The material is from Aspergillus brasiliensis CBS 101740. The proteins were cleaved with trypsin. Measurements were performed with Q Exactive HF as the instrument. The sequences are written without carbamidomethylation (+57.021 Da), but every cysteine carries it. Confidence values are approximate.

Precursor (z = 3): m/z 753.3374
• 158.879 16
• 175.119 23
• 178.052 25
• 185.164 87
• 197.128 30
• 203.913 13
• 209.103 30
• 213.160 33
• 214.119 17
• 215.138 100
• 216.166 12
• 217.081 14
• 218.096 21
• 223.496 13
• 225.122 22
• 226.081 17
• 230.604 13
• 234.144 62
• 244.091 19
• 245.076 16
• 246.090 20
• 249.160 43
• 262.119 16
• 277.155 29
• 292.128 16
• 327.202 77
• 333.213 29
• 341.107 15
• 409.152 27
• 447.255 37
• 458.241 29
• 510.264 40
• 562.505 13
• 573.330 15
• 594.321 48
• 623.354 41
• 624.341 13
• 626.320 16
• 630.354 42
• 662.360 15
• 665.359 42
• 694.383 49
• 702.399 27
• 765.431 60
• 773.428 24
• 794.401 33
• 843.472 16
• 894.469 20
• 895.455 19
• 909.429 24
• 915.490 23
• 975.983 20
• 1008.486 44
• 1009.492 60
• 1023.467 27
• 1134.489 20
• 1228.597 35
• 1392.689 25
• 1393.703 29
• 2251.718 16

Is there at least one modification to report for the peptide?
No, none to report.

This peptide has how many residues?
Its length is 19 residues.

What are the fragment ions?
y_2 +SK = 234.144, y_3 +V = 333.213, y_4 +N = 447.255, y_5 +F = 594.321, y_6 +A = 665.359, y_7 +E = 794.401, y_8 +D = 909.429, y_9 +N = 1023.467, b_2 +LV = 213.160, b_3 +N = 327.202, b_4 +M = 458.241, a_2 = 185.164, internal NMY = 409.152

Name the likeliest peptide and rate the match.
1. LVNMYQENDQNDEAFNVSK	99%
Probably co-isolated: EIGSSM(ox)DKPSSINEAAITSFR, 3+, precursor 752.70. Ions: y_1 = 175.119, y_4 = 510.264, y_5 = 623.354, y_6 = 694.383, y_8 = 894.469